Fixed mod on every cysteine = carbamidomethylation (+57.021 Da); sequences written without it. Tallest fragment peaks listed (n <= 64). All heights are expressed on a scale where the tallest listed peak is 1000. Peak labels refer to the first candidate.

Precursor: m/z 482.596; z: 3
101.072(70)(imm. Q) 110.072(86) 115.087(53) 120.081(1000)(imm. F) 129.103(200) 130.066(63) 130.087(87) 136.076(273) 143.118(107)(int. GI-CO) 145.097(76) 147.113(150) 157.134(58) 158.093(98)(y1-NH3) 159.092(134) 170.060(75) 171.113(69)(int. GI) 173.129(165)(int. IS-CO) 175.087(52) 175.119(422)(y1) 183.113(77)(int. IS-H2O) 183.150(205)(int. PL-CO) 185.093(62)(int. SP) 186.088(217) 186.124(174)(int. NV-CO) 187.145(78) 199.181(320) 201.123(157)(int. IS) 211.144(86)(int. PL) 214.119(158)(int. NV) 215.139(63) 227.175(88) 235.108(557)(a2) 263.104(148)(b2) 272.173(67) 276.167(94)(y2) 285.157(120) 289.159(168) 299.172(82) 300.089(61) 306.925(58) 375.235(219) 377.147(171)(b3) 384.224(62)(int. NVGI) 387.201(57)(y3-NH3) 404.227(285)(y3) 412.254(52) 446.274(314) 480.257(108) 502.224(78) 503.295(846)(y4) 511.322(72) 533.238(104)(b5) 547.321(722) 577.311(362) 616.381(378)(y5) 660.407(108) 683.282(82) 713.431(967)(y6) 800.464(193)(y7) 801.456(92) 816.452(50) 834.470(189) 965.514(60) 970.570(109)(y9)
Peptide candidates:
- DFNVGISPLVQTR - very high
Mods: none | Formula: C64H104N18O20 | Bond coverage: 11 of 12 | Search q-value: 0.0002 | Protein match: Signal peptidase complex subunit 3 (Tb05.1P6.520, Q57ZR2) | Protein positions: 45-57 | Measured neutral mass: 1444.766 Da | Residues the ladder does not order: D1-F2

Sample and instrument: organism=Trypanosoma brucei. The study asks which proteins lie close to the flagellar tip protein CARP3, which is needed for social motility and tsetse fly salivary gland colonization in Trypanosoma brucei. Conditions of this sample: material: cells; time: bloodstream form. Proteolysis: trypsin. The spectra were recorded on Q Exactive. Note that fragments of known charge are reported as if singly charged.